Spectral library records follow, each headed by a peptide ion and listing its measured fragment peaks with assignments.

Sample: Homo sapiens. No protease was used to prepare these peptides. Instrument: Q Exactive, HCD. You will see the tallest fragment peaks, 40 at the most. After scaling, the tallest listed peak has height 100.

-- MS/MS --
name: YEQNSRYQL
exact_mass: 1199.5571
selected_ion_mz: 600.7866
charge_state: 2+
M/Z,Rel. Int.,assignment
84.045,25,imm E-H2O
84.081,24,
86.097,60,imm L/I
101.071,27,imm Q
102.055,27,imm E
104.071,16,
110.072,15,
120.081,9,
122.081,11,
129.102,63,
132.102,21,y1
136.076,100,imm Y
155.081,9,
166.053,15,
173.092,46,
201.087,50,
231.170,10,
242.150,16,y2-H2O
243.133,20,y2-NH3
244.093,10,
260.113,14,
265.119,59,a2
293.112,33,b2
388.255,11,
400.196,16,
400.253,15,
445.729,12,y7-H2O(2+)
469.315,17,
484.727,9,
591.309,10,
666.351,13,y5
730.384,8,
778.346,10,b6
780.400,33,y6
891.433,19,y7-NH3
908.460,54,y7
930.503,13,
998.535,10,
1001.536,19,
1037.499,13,y8
Est. probability: 99%

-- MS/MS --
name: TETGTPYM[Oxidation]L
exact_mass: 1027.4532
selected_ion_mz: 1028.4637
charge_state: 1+
M/Z,Rel. Int.,assignment
114.278,5,
114.287,17,
129.102,4,
216.134,3,
258.145,5,
261.124,6,int(PY)
279.137,22,y2
343.160,6,
357.212,4,
408.158,21,int(PYM[Oxidation])
442.228,3,
472.205,5,b5-H2O
475.256,11,y4-CH4SO
490.216,3,b5
521.241,3,y4-H2O
539.254,100,y4
555.239,3,
565.262,4,
569.262,3,b6-H2O
573.254,5,
615.313,4,
640.298,8,y5
644.326,4,
654.310,9,
655.294,3,
672.320,18,
678.345,5,
679.311,7,y6-H2O
732.320,6,b7-H2O
753.380,5,
771.390,9,
780.362,4,y7-H2O
798.366,4,y7
827.467,4,
879.351,4,b8-H2O
915.485,6,
963.511,4,
964.478,5,
1010.429,7,
1011.557,12,
Est. probability: 99%

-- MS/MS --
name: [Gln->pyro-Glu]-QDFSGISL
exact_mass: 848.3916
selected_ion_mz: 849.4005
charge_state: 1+
M/Z,Rel. Int.,assignment
70.066,3,
72.082,3,
73.065,30,
75.045,15,
86.097,20,imm L/I
101.060,3,
104.071,7,
113.060,6,
119.049,3,
120.081,14,imm F
122.081,5,
129.091,4,
131.070,16,
143.118,4,
147.102,42,
149.081,12,
185.117,3,
201.124,7,y2-H2O
203.127,7,
219.134,12,y2
221.138,4,
225.144,4,
230.150,6,
246.206,6,
258.145,7,int(SGI)
345.177,3,int(SGIS)
346.139,9,a3
374.134,34,b3
433.172,5,a4
443.156,29,b4-H2O
461.167,15,b4
472.182,9,
500.178,100,b5-H2O
518.188,37,b5
585.266,5,
603.277,17,a6
631.271,6,b6
700.288,4,b7-H2O
718.302,7,b7
831.388,3,p-H2O
Est. probability: 99%

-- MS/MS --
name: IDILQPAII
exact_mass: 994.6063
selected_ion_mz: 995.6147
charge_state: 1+
M/Z,Rel. Int.,assignment
70.066,6,imm P
73.065,58,
75.045,28,
86.097,41,imm L/I
113.060,14,
129.055,6,
129.091,10,
131.070,36,
147.102,100,
149.081,25,
169.097,15,
185.116,8,
203.128,17,
205.107,7,
221.138,9,
227.175,6,y2-H2O
229.118,10,b2
242.150,15,
245.186,12,y2
282.181,27,int(PAI)
285.166,6,
326.207,40,
342.202,51,b3
355.234,11,int(ILQ)
357.176,6,
365.218,7,
393.213,6,
413.276,72,y4
427.292,7,a4
455.287,21,b4
470.262,28,int(DILQ)
510.292,8,
523.324,12,
540.268,7,
541.335,8,y5
555.353,6,a5
583.346,23,b5
623.376,7,
751.434,9,b7
864.520,7,b8
Est. probability: 99%

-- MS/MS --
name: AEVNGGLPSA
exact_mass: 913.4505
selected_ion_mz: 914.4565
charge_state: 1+
M/Z,Rel. Int.,assignment
70.066,20,imm P
72.082,7,imm V
86.097,13,imm L/I
147.102,19,
185.093,8,int(PS)
201.089,10,b2
229.094,22,int(NGG)
274.140,100,y3
300.155,11,b3
314.183,7,
325.151,8,
342.177,26,int(NGGL)
387.224,21,y4
396.181,12,
413.209,9,
414.198,8,b4
424.222,8,
428.214,10,
439.193,10,
495.259,12,
511.214,22,b6-NH3
524.241,8,
525.228,40,
527.284,8,
528.241,29,b6
535.252,9,
539.279,8,
542.257,36,
552.276,9,
553.264,13,
560.792,36,
561.294,21,
579.278,8,
595.321,10,
596.304,36,
606.287,15,
613.331,51,a7
623.315,29,b7-H2O
624.300,58,b7-NH3
641.325,53,b7
Est. probability: 99%

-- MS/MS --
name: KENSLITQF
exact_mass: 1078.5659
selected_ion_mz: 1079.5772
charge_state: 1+
M/Z,Rel. Int.,assignment
75.045,9,
84.081,21,imm K-NH3
86.097,15,imm L/I
119.946,7,
119.955,10,
122.081,9,
129.103,17,
131.071,8,
147.102,89,
149.082,6,
230.113,7,int(TQ)
315.166,13,int(NSL)
371.230,6,
372.190,6,b3
395.194,6,y3
428.252,10,int(NSLI)
459.220,6,b4
537.265,7,
544.312,9,a5
554.293,16,b5-H2O
555.281,11,b5-NH3
572.304,38,b5
633.323,7,
657.395,21,a6
667.378,24,b6-H2O
668.366,13,b6-NH3
673.351,6,
685.388,100,b6
746.410,6,
768.424,13,b7-H2O
786.435,37,b7
803.460,6,
896.487,11,b8-H2O
897.472,12,b8-NH3
914.496,45,b8
1044.606,20,
1055.612,9,
1061.568,21,p-H2O
1062.555,26,p-NH3
1086.604,6,
Est. probability: 99%